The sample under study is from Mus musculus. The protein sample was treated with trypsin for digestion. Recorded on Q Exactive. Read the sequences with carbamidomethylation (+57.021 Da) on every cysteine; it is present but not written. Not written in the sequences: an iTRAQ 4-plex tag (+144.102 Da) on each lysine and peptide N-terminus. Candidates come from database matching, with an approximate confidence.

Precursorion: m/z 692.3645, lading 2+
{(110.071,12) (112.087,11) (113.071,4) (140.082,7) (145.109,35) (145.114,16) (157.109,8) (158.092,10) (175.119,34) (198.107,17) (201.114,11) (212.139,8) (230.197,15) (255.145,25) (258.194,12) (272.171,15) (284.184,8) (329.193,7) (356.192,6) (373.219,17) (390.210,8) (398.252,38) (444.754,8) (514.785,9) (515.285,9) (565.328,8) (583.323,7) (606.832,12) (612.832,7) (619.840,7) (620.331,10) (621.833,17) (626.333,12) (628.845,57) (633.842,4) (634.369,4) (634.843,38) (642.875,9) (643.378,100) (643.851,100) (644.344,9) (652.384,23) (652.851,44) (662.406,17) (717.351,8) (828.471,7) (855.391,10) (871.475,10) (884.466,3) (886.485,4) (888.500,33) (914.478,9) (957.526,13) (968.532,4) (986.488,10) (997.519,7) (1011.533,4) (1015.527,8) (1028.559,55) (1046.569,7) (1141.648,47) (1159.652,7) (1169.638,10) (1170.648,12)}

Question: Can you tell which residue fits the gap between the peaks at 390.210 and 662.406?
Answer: The spacing of 272.196 matches lysine (K) with an iTRAQ 4-plex tag, whose residue mass is 272.197.

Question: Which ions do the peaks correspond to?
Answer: 175.119: y1 +R, 390.210: y3 +SQ, 662.406: y4 +K, 888.500: y6 +PE, 444.754: y6²⁺, 258.194: b1 +I, 157.109: y1-H2O, 158.092: y1-NH3, 871.475: y6-NH3, 957.526: y7-H3PO4, 1028.559: y8-H3PO4, 514.785: y8-H3PO4²⁺, 398.252: b3-H3PO4, 230.197: a1, 643.378: parent-H3PO4²⁺, 112.087: immonium R-NH3, 145.109: intact tag, 515.285: y8-H3PO4²⁺ isotope

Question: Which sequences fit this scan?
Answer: {"IAS[+79.9663]PEKSQR": "99%"}

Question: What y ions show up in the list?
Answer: y1, y3, y4 and y6.